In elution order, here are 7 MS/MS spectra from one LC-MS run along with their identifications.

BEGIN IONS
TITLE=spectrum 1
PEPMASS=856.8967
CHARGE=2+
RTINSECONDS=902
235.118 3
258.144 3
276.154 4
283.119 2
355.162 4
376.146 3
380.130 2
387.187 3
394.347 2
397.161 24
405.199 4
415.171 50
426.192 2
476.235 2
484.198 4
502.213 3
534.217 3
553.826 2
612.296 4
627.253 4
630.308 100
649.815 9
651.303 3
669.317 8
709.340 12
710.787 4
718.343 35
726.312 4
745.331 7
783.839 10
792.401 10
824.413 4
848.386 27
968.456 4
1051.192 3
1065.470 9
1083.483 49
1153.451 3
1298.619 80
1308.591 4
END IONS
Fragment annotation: 235.12 is internal-HP, 258.14 is y2-H2O, 276.15 is y2, 355.16 is internal-PGAE, 387.19 is y3-H2O, 397.16 is b3-H2O, 405.20 is y3, 415.17 is b3, 476.24 is y4, 612.30 is y6-H2O, 627.25 is b5, 630.31 is y6, 649.82 is y12++, 669.32 is internal-PDVNKD, 709.34 is y13-H2O++, 718.34 is y13++, 726.31 is b6, 745.33 is y7, 783.84 is b14++, 848.39 is precursor-NH3++, 968.46 is b8, 1065.47 is b9-H2O, 1083.48 is b9, 1298.62 is y12, 1308.59 is b12
Best candidate: NYHPDVNKDPGAEEK (confident)
Theoretical neutral mass: 1711.7802 Da; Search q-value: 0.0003

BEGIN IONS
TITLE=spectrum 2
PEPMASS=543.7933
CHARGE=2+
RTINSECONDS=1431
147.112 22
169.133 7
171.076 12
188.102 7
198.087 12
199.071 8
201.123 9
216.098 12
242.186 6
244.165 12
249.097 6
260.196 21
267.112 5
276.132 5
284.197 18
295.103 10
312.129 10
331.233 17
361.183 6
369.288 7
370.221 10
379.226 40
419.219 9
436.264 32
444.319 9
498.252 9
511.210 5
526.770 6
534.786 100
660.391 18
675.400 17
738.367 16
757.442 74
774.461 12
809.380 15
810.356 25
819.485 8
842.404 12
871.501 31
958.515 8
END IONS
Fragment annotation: 147.11 is y1, 188.10 is a2, 198.09 is b2-H2O, 199.07 is b2-NH3, 216.10 is b2, 242.19 is y2-H2O, 260.20 is y2, 312.13 is b3-H2O, 331.23 is y3, 370.22 is y7-H2O++, 379.23 is y7++, 444.32 is y4, 498.25 is internal-PDTLA, 534.79 is precursor-H2O++, 660.39 is y6, 757.44 is y7, 809.38 is b8-H2O, 810.36 is b8-NH3, 958.52 is y9
Best candidate: QSNPDTLALK (confident)
Theoretical neutral mass: 1085.5717 Da; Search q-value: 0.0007

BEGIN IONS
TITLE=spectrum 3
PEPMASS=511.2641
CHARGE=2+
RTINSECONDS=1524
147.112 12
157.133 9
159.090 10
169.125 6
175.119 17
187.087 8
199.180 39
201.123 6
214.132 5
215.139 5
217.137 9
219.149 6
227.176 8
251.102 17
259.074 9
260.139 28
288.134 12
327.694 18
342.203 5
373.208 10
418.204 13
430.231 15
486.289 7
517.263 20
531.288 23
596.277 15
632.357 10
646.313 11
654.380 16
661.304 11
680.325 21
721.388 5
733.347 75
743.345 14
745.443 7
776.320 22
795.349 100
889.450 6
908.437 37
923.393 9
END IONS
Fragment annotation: 147.11 is y1, 199.18 is a2, 227.18 is b2, 342.20 is b3, 373.21 is y3, 430.23 is y4, 517.26 is y5, 680.33 is y6, 795.35 is y7, 908.44 is y8
Best candidate: LLDYSGPEK (confident)
Theoretical neutral mass: 1020.5128 Da; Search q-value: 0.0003

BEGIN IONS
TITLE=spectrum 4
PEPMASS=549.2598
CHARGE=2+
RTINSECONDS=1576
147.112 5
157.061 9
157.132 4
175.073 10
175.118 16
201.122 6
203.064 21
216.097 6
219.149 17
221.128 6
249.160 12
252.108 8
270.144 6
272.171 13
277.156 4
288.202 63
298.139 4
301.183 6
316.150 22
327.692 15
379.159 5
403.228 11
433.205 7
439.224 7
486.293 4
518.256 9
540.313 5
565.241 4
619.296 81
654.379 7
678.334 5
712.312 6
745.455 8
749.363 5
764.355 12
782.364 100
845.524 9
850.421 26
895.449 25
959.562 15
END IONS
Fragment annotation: 175.07 is a2, 175.12 is y1, 203.06 is b2, 249.16 is internal-LY-CO, 277.16 is internal-LY, 288.20 is y2, 298.14 is b3-H2O, 316.15 is b3, 403.23 is y3, 439.22 is y7-H2O++, 518.26 is y4, 619.30 is y5, 764.36 is y6-H2O, 782.36 is y6, 895.45 is y7
Best candidate: SDLYTDDIR (confident)
Theoretical neutral mass: 1096.5037 Da; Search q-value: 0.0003

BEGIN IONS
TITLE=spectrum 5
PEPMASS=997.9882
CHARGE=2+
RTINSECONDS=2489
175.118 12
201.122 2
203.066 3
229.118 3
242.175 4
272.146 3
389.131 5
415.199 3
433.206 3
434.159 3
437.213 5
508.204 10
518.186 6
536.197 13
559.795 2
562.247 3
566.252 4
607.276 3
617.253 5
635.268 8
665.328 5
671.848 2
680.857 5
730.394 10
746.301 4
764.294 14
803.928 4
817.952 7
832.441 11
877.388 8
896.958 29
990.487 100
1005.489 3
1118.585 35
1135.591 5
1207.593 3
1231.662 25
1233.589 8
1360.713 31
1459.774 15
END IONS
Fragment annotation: 175.12 is y1, 201.12 is internal-VE-CO, 203.07 is b2, 229.12 is internal-VE, 389.13 is b4, 433.21 is internal-EGFV, 437.21 is y3, 508.20 is a5, 518.19 is b5-H2O, 536.20 is b5, 559.80 is y9++, 566.25 is y4, 617.25 is b6-H2O, 635.27 is b6, 665.33 is y5, 671.85 is y11-H2O++, 680.86 is y11++, 730.39 is y12++, 746.30 is b7-H2O, 803.93 is y13++, 832.44 is y14++, 877.39 is b8, 896.96 is y15++, 990.49 is y8, 1005.49 is b9, 1118.59 is y9, 1231.66 is y10, 1360.71 is y11, 1459.77 is y12
Best candidate: SDEGFVELKPEVVEFDR (confident)
Theoretical neutral mass: 1993.9633 Da; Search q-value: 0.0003

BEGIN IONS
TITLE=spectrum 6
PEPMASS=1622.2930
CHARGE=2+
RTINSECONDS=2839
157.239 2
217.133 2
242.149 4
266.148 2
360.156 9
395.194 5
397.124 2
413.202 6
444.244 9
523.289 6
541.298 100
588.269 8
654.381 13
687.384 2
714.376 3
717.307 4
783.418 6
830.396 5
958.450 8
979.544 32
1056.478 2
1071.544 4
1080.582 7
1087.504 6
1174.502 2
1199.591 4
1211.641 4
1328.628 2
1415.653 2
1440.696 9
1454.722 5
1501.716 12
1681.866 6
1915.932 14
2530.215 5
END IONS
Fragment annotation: 242.15 is b2, 266.15 is internal-PPA, 360.16 is internal-PFD, 395.19 is internal-PPAE, 444.24 is y4, 523.29 is y5-H2O, 541.30 is y5, 588.27 is internal-PFDID, 654.38 is y6, 714.38 is b6, 717.31 is internal-PFDIDE, 783.42 is y7, 958.45 is b8, 979.54 is y9, 1071.54 is b9, 1080.58 is y10, 1199.59 is b10, 1211.64 is y11, 1328.63 is b11, 1415.65 is b12, 1440.70 is y13, 1501.72 is y26++, 1681.87 is y15, 1915.93 is y17, 2530.22 is y22
Best candidate: IQPFDIDELQESFQLNDMTPVELPPAEK (confident)
Theoretical neutral mass: 3242.5693 Da; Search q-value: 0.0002

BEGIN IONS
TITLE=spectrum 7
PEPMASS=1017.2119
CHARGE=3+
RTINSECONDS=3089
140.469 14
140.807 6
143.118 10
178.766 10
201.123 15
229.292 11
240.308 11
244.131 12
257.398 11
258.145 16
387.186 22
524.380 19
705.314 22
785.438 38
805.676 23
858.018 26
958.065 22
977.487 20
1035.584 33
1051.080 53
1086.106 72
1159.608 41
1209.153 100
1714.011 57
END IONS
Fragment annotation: 143.12 is a2, 201.12 is internal-IS, 244.13 is y2-H2O, 258.15 is b3, 387.19 is b4, 785.44 is y7, 1035.58 is y9, 1086.11 is y20++, 1159.61 is y21++, 1209.15 is y22++, 1714.01 is y15
Best candidate: GISEFVVM[+15.9949]AADAEPLEILLHLPLLAEDK (probable)
Theoretical neutral mass: 3048.6093 Da; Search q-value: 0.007

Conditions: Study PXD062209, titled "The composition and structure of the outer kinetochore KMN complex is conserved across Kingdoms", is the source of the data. The analysed material came from Arabidopsis thaliana. Conditions of this sample: material: cell suspension culture; extract: GSrhino affinity purification, on-bead digest. The peptides come from proteins digested with trypsin. Run on Q Exactive.